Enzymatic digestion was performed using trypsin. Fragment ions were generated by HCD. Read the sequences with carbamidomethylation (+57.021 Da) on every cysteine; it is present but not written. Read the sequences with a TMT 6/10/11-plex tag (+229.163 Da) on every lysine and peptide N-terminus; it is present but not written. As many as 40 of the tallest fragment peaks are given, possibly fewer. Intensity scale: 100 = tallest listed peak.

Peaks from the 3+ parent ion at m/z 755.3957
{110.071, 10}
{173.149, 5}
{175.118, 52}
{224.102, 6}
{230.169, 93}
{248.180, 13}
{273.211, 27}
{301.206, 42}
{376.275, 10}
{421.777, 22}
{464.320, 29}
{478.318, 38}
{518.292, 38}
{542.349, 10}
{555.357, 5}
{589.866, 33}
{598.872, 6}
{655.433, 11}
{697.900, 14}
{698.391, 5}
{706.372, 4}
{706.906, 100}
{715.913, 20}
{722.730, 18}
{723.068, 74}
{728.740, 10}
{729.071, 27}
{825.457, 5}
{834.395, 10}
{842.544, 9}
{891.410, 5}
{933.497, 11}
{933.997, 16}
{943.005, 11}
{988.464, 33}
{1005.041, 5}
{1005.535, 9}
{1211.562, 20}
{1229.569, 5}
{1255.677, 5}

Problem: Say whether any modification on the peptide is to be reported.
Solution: Yes: phosphorylation on S8.

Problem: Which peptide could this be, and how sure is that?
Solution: APSKLPGS[Phospho]PGSGGDTLER, near certain

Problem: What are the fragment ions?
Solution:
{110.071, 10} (unknown)
{173.149, 5} (unknown)
{175.118, 52} (y1)
{224.102, 6} (unknown)
{230.169, 93} (tag ion)
{248.180, 13} (unknown)
{273.211, 27} (a1)
{301.206, 42} (b1)
{376.275, 10} (unknown)
{421.777, 22} (b4²⁺)
{464.320, 29} (unknown)
{478.318, 38} (b5²⁺)
{518.292, 38} (y4)
{542.349, 10} (int. PSK)
{555.357, 5} (b7²⁺)
{589.866, 33} (b8-H3PO4²⁺)
{598.872, 6} (unknown)
{655.433, 11} (int. PSKL)
{697.900, 14} (unknown)
{698.391, 5} (unknown)
{706.372, 4} (unknown)
{706.906, 100} (unknown)
{715.913, 20} (unknown)
{722.730, 18} (parent-H3PO4³⁺)
{723.068, 74} (unknown)
{728.740, 10} (unknown)
{729.071, 27} (unknown)
{825.457, 5} (unknown)
{834.395, 10} (y8)
{842.544, 9} (b4)
{891.410, 5} (y9)
{933.497, 11} (y17-H3PO4²⁺)
{933.997, 16} (y17-H3PO4²⁺ 13C)
{943.005, 11} (unknown)
{988.464, 33} (y10)
{1005.041, 5} (unknown)
{1005.535, 9} (unknown)
{1211.562, 20} (y13-H3PO4)
{1229.569, 5} (unknown)
{1255.677, 5} (unknown)